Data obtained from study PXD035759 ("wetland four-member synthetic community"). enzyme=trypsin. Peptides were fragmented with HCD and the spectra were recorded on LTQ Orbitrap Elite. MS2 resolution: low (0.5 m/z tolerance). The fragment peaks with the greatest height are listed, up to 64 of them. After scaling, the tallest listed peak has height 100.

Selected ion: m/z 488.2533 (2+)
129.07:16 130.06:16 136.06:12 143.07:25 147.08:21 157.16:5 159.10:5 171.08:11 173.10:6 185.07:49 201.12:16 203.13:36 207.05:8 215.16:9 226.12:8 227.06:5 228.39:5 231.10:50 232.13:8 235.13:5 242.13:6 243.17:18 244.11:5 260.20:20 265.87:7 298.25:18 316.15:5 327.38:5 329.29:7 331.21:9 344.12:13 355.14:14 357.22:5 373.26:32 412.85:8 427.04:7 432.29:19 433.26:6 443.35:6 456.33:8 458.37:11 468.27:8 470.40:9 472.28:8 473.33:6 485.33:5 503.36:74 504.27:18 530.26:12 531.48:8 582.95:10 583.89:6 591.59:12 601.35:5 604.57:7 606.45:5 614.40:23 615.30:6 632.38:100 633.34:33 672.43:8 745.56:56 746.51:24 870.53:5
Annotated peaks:
  147.08 y1 +K
  260.20 y2 +I
  331.21 y3 +A
  432.29 y4 +T
  503.36 y5 +A
  632.38 y6 +E
  745.56 y7 +L
  373.26 y7++
  231.10 b2 +DD
  344.12 b3 +L
  129.07 y1-H2O
  242.13 y2-H2O
  485.33 y5-H2O
  614.40 y6-H2O
  203.13 a2
  316.15 a3
  243.17 y2-NH3 or y5-H2O++
  433.26 y4 13C
  504.27 y5 13C
  633.34 y6 13C
  746.51 y7 13C
First choice: DDLEATAIK
P(correct): 99%
Modifications: none
Theoretical neutral mass: 974.4920 Da
Mass error: +0.0 ppm
Matched intensity: 59%
Bond coverage: 7 of 8
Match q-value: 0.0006
Protein: Trans-2-enoyl-CoA reductase [NADH] (fabV, B8I4V6)